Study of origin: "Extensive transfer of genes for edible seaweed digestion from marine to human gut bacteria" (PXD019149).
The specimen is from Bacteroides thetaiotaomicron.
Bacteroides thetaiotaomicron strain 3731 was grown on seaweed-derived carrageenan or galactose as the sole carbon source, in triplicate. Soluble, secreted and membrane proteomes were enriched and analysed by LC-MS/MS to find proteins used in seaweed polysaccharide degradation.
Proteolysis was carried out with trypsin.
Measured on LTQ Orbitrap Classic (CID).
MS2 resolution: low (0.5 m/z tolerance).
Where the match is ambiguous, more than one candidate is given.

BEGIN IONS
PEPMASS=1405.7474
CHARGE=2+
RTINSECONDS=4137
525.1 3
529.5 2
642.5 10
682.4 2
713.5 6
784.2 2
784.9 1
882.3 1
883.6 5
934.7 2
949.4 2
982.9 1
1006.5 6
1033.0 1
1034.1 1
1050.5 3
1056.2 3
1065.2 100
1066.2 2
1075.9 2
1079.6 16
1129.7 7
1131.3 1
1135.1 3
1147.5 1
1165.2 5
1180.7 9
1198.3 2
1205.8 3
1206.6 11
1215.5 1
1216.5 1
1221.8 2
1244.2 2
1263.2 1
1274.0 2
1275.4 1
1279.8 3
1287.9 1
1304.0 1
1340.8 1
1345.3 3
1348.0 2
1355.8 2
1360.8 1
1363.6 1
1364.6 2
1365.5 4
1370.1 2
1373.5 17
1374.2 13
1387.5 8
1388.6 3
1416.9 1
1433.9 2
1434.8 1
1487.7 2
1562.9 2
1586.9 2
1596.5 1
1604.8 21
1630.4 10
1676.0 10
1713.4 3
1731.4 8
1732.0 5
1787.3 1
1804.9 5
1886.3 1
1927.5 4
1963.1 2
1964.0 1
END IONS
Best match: (pyro)-QQELAEPQVEAPVEVTPVVAAPVTTPK [almost certain]
Mods: cyclisation to pyroglutamate on the N-terminus; Chemical formula: C126H204N30O42; Calculated mass: 2809.4749 Da; Intensity explained: 60%; Observed mass: 2809.480 Da; Stretches of unproven order: Q1-L4, P7-V9, P12-E14, P17-V18, V19-A20, P22-K27
Labelled peaks:
1065.2: y(21)++
1604.8: y(16)
1079.6: y(11)
1206.6: b(11)
642.5: y(6)
1676.0: y(17)
1180.7: y(12)
1129.7: y(22)++
713.5: y(7)
1006.5: b(9)
1804.9: y(18)
1732.0: b(16)
883.6: y(9)
1165.2: y(23)++
1056.2: y(21)-H2O++
1279.8: y(13)
525.1: a(5)